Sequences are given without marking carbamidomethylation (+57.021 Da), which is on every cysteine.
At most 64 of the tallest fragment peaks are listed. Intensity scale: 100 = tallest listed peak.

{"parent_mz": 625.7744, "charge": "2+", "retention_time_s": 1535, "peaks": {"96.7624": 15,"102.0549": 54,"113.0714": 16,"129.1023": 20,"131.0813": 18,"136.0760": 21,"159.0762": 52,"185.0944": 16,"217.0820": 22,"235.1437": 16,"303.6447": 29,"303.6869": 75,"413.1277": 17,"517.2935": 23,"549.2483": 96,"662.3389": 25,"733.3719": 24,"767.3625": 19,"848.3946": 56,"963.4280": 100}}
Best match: ASEDDALSEADK
Match confidence: very high, 99%
Mods: none
Formula: C49H79N13O25
Theoretical neutral mass: 1249.5310 Da
Intensity explained: 65%
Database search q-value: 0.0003
Measured neutral mass: 1249.534 Da
Annotated peaks: 102.0549 E immonium | 129.1023 y1-H2O | 131.0813 a2 | 159.0762 b2 | 217.0820 internal SE | 549.2483 y5 | 662.3389 y6 | 733.3719 y7 | 848.3946 y8 | 963.4280 y9

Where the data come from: The sample comes from Burkholderia sp. H5.7(2011). The digesting enzyme was trypsin. Note that the instrument was Q Exactive.